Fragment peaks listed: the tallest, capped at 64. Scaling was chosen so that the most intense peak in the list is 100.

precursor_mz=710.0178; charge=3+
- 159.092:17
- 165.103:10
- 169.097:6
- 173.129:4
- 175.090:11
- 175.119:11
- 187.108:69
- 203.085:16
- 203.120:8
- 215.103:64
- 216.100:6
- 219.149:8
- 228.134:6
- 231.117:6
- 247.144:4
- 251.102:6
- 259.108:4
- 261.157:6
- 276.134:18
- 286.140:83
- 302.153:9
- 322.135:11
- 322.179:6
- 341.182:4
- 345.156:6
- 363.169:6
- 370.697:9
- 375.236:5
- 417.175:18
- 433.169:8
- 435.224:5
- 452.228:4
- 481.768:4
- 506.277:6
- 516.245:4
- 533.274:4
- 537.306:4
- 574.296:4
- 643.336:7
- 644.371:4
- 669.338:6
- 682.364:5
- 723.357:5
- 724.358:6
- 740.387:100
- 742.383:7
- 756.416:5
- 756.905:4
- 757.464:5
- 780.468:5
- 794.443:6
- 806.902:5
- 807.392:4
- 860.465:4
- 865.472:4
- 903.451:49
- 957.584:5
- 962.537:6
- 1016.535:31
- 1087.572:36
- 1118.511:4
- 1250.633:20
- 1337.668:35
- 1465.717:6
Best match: DVAMVFQSYALYPHMTVR
How sure: 0.99
Molecular formula: C97H146N24O26S2
Calculated mass: 2127.0282 Da
Intensity explained: 79%
Bond coverage: 14 of 17
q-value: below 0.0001
Source protein: Sugar transport protein (ABC superfamily, atp_bind) (N-terminal) putative phenotypic repressor of mal operon (C-terminal) (FRAAL3762, Q0RJA7)
Protein positions: 77-94
Peak assignments: 175.090 [internal AM-CO]; 175.119 [y1]; 187.108 [a2]; 203.085 [internal AM]; 203.120 [internal MV-CO]; 215.103 [b2]; 216.100 [internal QS]; 219.149 [internal VF-CO]; 231.117 [internal MV]; 247.144 [internal VF]; 251.102 [internal SY]; 276.134 [internal FQ]; 286.140 [b3]; 302.153 [internal VAM]; 345.156 [internal FQS-H2O]; 363.169 [internal FQS]; 370.697 [y6²⁺]; 375.236 [y3]; 435.224 [internal SYAL]; 452.228 [y7²⁺]; 506.277 [y4]; 516.245 [b5]; 643.336 [y5]; 669.338 [y11²⁺]; 723.357 [y6-NH3]; 724.358 [y12-H2O²⁺]; 740.387 [y6]; 806.902 [y13²⁺]; 903.451 [y7]; 1016.535 [y8]; 1087.572 [y9]; 1250.633 [y10]; 1337.668 [y11]; 1465.717 [y12]
Another precursor seems to contribute: QPGLATVLVGDDPASAVYIGGK [z=3] - 261.157 [y3]; 537.306 [y5]; 794.443 [y8]; 865.472 [y9]; 962.537 [y10]

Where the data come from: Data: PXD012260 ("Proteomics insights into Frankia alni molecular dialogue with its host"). The analysed material came from Frankia alni ACN14a. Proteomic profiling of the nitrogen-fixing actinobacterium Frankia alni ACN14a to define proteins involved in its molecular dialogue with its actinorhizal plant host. Sample conditions: strain: ACN14a. The digestion used trypsin. Spectra were acquired on Q Exactive.